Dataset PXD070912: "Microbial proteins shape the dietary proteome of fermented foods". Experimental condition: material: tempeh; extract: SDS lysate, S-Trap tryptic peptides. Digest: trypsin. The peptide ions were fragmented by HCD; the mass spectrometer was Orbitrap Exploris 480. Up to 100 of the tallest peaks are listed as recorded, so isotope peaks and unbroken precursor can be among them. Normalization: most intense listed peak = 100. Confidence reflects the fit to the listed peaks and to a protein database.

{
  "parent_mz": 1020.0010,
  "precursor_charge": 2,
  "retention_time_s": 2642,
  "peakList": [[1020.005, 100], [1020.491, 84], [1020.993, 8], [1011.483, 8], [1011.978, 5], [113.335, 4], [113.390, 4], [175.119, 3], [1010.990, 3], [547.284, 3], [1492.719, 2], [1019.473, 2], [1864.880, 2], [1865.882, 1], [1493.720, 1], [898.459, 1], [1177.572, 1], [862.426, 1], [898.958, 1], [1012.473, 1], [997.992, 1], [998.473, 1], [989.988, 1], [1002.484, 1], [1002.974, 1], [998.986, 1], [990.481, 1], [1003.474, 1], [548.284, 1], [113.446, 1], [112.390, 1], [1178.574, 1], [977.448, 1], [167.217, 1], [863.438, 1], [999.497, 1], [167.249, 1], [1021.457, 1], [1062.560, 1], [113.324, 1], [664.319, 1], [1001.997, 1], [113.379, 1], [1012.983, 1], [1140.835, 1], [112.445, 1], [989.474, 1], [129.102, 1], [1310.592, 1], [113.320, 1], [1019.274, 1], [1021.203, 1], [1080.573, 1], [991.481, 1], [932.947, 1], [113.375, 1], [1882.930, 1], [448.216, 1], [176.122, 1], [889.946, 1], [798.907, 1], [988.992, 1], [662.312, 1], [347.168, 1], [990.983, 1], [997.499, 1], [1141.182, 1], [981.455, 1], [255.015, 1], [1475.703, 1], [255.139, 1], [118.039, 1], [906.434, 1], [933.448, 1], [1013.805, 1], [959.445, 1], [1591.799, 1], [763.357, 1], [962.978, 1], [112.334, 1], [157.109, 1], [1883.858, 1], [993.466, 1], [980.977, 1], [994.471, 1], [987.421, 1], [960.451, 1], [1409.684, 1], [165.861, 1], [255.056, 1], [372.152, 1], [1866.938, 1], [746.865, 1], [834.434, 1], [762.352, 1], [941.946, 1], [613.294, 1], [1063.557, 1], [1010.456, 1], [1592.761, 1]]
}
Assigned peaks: 175.119 (y1), 347.168 (y3), 448.216 (y4), 547.284 (y5), 662.312 (y6), 763.357 (y7), 862.426 (y8), 977.448 (y9), 664.319 (y12^2+), 798.907 (y15^2+), 834.434 (y16^2+), 898.459 (y17^2+), 962.978 (y18^2+), 372.152 (b3), 613.294 (b6), 906.434 (b9), 1062.560 (b10), 1177.572 (b11), 1492.719 (b14), 746.865 (b14^2+), 1591.799 (b15), 1864.880 (b18), 932.947 (b18^2+), 157.109 (y1-H2O), 959.445 (y9-H2O), 1310.592 (y12-NH3), 1409.684 (y13-NH3), 889.946 (y17-NH3^2+), 1475.703 (b14-NH3), 1010.990 (precursor-H2O^2+), 1011.483 (precursor-NH3^2+), 1020.005 (precursor^2+), 176.122 (y1 isotope), 548.284 (y5 isotope), 898.958 (y17^2+ isotope), 933.448 (b18^2+ isotope), 960.451 (y9-H2O isotope), 1011.978 (precursor-NH3^2+ isotope), 1012.473 (precursor-NH3^2+ 2nd isotope), 1012.983 (precursor-NH3^2+ 3rd isotope), 1063.557 (b10 isotope), 1178.574 (b11 isotope), 1493.720 (b14 isotope), 1865.882 (b18 isotope)
Match: NEQAGLVGHRDVTDVTGDR (confident)
Formula: C82H135N29O32
Cleavages seen: 15 of 18
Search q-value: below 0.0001
Observed mass: 2037.987 Da
Order not shown by the fragments: G5-L6, G8-H9, G17-D18